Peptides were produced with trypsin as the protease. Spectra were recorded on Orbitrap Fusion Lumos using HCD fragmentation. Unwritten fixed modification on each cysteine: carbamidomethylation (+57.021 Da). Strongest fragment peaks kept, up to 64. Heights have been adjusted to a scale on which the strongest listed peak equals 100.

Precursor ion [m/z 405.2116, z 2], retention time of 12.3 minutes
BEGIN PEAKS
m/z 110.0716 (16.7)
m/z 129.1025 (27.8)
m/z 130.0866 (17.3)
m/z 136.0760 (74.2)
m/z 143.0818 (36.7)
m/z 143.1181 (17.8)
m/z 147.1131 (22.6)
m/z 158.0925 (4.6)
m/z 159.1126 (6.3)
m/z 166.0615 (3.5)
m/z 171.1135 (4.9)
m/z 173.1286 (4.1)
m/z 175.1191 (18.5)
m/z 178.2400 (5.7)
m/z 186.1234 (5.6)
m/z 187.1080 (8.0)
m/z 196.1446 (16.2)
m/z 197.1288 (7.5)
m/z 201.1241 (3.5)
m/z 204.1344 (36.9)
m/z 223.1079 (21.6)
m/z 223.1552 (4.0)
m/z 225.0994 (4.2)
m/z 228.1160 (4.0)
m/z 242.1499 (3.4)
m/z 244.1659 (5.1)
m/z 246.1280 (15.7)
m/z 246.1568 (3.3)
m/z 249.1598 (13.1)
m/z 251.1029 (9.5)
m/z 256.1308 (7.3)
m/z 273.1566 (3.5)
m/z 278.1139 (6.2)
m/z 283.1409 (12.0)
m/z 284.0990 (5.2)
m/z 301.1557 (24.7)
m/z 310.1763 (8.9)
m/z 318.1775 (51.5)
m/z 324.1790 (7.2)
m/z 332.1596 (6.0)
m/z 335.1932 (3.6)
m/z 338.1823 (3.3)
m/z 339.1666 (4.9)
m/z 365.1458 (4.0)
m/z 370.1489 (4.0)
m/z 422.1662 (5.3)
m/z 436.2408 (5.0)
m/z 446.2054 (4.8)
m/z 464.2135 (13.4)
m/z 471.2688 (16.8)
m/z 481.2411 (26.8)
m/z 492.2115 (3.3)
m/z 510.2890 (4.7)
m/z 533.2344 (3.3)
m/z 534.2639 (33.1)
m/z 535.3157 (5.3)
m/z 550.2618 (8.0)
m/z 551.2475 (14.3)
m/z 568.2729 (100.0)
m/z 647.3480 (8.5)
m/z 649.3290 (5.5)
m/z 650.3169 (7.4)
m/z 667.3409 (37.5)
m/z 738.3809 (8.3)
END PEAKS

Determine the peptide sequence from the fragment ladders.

Precursor neutral mass is 808.409 Da (m/z 405.2116, charge state 2+).

y ladder, read from the C-terminal end, beginning with water plus a proton (19.018):
y1 147.1131: +128.0953 = K
y2 204.1344: +57.0213 = G
y3 318.1775: +114.0431 = N
y4 481.2411: +163.0636 = Y
y5 568.2729: +87.0318 = S
y6 667.3409: +99.0680 = V
y7 738.3809: +71.0400 = A
What is left from the last y ion to MH+: 71.04 = A

Stepping through the b ions from the N-terminus, beginning from a proton (1.007):
b2 143.0818: +142.0745 = a gap consistent with A + A
b3 242.1499: +99.0681 = V

The matched sequence, AAVSYNGK, has a theoretical mass of 808.408 Da.

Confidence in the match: 99%
Ions assigned: 147.1131: y(1), 204.1344: y(2), 318.1775: y(3), 481.2411: y(4), 568.2729: y(5), 667.3409: y(6), 738.3809: y(7), 143.0818: b(2), 242.1499: b(3), 129.1025: y(1)-H2O, 130.0866: y(1)-NH3, 186.1234: y(2)-H2O, 187.1080: y(2)-NH3, 464.2135: y(4)-NH3, 550.2618: y(5)-H2O, 551.2475: y(5)-NH3, 649.3290: y(6)-H2O, 650.3169: y(6)-NH3, 143.1181: int AV-CO, 171.1135: int AV, 223.1079: int SY-CO, 251.1029: int SY, 278.1139: int YN, 365.1458: int SYN, 422.1662: int SYNG, 136.0760: immonium Y